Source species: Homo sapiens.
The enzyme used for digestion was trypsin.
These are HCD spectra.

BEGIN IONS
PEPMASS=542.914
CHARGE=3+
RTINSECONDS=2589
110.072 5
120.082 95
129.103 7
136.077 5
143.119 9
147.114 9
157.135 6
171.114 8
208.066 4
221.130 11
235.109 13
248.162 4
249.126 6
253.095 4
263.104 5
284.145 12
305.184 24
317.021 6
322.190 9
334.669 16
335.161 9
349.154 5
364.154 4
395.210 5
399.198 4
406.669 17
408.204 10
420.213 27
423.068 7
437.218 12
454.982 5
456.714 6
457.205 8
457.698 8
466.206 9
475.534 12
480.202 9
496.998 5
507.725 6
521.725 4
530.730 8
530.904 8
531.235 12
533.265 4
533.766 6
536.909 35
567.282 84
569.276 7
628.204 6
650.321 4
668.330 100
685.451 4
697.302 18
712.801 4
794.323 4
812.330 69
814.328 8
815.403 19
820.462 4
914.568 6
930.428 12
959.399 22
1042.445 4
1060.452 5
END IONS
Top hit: ALHDMEDFTFDGTK (0.99)
Theoretical neutral mass: 1625.7032 Da; Intensity explained: 81%; Protein: Sulfotransferase 1C4 (SULT1C4, O75897); Protein positions: 2-15; Organism: Homo sapiens; Residues the ladder does not order: A1-H3, M5-E6
Interpreted peaks: y6 at 668.330; imm. F at 120.082; y5 at 567.282; b7 at 812.330; parent-H2O³⁺ at 536.909; y4 at 420.213; y3 at 305.184; b8 at 959.399; y7 at 815.403; b6 at 697.302; b7²⁺ at 406.669; y6²⁺ at 334.669; internal DF-CO at 235.109; b4 at 437.218; y5²⁺ at 284.145; y8 at 930.428; internal FT-CO at 221.130; y7²⁺ at 408.204; b3 at 322.190; b8²⁺ at 480.202; y1 at 147.114; b9²⁺ at 530.730; y8-NH3²⁺ at 457.205; y1-H2O at 129.103; internal FT at 249.126; y8-H2O²⁺ at 456.714; a2 at 157.135; b9 at 1060.452; b6²⁺ at 349.154; internal DF at 263.104; imm. H at 110.072; b9-H2O at 1042.445; y7-H2O²⁺ at 399.198; b7-H2O at 794.323; b9-H2O²⁺ at 521.725; y6-H2O at 650.321; y2 at 248.162; internal DFT at 364.154; y12-H2O²⁺ at 712.801; internal HD at 253.095